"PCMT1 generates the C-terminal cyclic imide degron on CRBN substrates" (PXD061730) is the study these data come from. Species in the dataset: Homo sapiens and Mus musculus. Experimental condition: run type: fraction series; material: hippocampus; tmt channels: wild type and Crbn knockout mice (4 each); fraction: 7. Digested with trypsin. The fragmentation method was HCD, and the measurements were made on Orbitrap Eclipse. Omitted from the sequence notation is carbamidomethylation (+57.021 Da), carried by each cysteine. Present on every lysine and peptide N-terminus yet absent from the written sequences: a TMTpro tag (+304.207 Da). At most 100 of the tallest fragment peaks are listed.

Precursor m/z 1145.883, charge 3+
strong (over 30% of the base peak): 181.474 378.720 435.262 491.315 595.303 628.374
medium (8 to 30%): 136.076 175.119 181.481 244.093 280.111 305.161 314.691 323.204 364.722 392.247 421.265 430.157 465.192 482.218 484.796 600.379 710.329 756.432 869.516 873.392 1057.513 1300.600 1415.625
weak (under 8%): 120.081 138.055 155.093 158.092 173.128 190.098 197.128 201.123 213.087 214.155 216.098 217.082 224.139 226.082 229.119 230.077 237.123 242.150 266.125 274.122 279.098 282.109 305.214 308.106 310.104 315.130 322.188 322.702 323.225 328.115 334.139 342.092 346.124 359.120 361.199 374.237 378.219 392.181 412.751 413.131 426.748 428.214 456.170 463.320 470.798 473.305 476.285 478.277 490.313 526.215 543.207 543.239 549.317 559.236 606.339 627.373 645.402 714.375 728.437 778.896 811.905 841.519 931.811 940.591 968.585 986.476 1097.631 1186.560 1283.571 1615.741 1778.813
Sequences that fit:
1. SVHQLVENTDETYSIDNEALYDICFR (99%)
Mods: only the fixed ones
Elemental formula: C143[13C]7H228N36[15N]2O52S
Calculated monoisotopic mass: 3434.6261 Da
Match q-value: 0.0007
Peak assignments:
y1	175.119
y2	322.188
y3	482.218
y4	595.303
y5	710.329
y6	873.392
y7	986.476
y8	1057.513
y9	1186.560
y10	1300.600
y11	1415.625
y13	1615.741
y14	1778.813
b1	392.247
b2	491.315
b3	628.374
b3++	314.691
b4	756.432
b4++	378.720
b5	869.516
b5++	435.262
b6	968.585
b6++	484.796
b7	1097.631
b7++	549.317
b8++	606.339
b10++	714.375
b11++	778.896
y1-NH3	158.092
y2-NH3	305.161
y3-NH3	465.192
y10-NH3	1283.571
b2-H2O	473.305
b5-NH3++	426.748
b6-NH3++	476.285
a2	463.320
a3	600.379
a4	728.437
a5	841.519
a6	940.591
int. SI-CO	173.128
int. SI	201.123
int. QL-CO	214.155
int. NT	216.098
int. TD	217.082
int. EN-H2O	226.082
int. VE	229.119
int. DN	230.077
int. QL	242.150
int. EN	244.093
int. HQ	266.125
int. IC	274.122
int. YD	279.098
int. CF-CO	280.111
int. CF	308.106
int. NEA	315.130
int. TDE-H2O	328.115
int. TDE	346.124
int. DNE	359.120
int. LYD	392.181
int. NEAL	428.214
int. DNEA	430.157
int. VHQL	478.277
immonium F	120.081
immonium Y	136.076
cleaved tag	305.214